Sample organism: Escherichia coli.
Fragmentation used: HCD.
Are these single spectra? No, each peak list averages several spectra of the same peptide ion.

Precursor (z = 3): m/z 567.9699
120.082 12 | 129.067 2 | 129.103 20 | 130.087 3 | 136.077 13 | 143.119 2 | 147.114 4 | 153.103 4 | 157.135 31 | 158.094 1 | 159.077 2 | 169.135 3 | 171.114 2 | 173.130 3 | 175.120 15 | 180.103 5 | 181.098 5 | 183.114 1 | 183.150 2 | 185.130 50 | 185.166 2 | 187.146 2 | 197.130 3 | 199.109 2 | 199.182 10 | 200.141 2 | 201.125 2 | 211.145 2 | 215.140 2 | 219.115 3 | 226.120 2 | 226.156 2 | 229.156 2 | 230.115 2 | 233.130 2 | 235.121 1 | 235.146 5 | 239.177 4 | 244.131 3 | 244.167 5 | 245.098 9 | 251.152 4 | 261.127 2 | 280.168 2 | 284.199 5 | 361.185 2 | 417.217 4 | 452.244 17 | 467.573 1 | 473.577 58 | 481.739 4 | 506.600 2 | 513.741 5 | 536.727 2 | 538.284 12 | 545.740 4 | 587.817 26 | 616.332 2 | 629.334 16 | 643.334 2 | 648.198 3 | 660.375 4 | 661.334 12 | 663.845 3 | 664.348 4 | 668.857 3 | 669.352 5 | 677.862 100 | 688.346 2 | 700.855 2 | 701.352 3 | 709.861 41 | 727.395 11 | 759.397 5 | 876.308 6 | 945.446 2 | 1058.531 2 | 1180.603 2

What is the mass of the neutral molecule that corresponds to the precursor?
1700.888 Da, where the mass equals 3 times (m/z − 1.00728).

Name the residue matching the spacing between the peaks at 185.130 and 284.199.
Observed 99.069, residue mass 99.068, matched to valine (V).

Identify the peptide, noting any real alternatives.
ALVPM(ox)VIEQTSRGER (secure)

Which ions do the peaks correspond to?
677.86  y12-CH4SO^2
473.58  y12^3
185.13  b2
709.86  y12^2
157.14  a2
587.82  y10^2
629.33  y11-CH4SO^2
175.12  y1
538.28  y9^2
661.33  y11^2
727.40  y13-CH4SO^2
181.10  y3^2
759.40  y13^2
284.20  b3
481.74  y8^2
417.22  y7^2
701.35  y12-NH3^2
945.45  y8-NH3
700.86  y12-H2O^2
506.60  y13^3
1058.53  y9-NH3
361.19  y3
688.35  y6-NH3
158.09  y1-NH3